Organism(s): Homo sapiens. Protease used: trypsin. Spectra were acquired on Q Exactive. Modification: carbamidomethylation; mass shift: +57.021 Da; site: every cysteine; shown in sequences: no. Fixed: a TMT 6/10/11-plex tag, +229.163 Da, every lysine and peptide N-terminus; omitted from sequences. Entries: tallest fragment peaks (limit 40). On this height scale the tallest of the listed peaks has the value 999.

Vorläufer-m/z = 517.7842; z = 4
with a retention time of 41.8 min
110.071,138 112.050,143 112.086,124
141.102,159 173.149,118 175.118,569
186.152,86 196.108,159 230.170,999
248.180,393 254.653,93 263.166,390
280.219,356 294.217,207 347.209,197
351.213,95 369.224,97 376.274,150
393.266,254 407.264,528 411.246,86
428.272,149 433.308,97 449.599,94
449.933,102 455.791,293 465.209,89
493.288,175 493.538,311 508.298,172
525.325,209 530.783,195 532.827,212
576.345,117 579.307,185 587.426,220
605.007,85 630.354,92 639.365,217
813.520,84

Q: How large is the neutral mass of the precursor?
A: 2067.108 Da; that is (m/z − 1.00728) times 4.

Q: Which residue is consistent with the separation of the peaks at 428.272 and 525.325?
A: The gap equals 97.053 and corresponds to proline (P), which has a residue mass of 97.053.

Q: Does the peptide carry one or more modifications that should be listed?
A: Yes, this peptide carries phosphorylation on S9.

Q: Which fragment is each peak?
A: [(175.118, "y1 +R"), (428.272, "y3 +PR"), (525.325, "y4 +P"), (263.166, "y4++"), (347.209, "y6++ +PA"), (587.426, "b1 +K"), (294.217, "b1++"), (813.520, "b3 +PE"), (407.264, "b3++"), (455.791, "b4++ +P"), (532.827, "b6++ +PG"), (576.345, "b7++ +S"), (411.246, "y3-NH3"), (508.298, "y4-NH3"), (254.653, "y4-NH3++"), (530.783, "y11-H3PO4++"), (579.307, "y12-H3PO4++"), (639.365, "b9-H3PO4++"), (493.288, "p-H3PO4++++"), (351.213, "int PPR"), (112.086, "immonium R-NH3"), (230.170, "cleaved tag"), (493.538, "p-H3PO4++++ iso1")]

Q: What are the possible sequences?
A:
1. KPEPPGSGS(ph)PAPPRR 95%

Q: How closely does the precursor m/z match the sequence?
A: m/z calculated: 517.7831. Resulting error: +2.2 ppm.

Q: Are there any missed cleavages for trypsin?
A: The enzyme failed to cut after R14, giving a count of 1.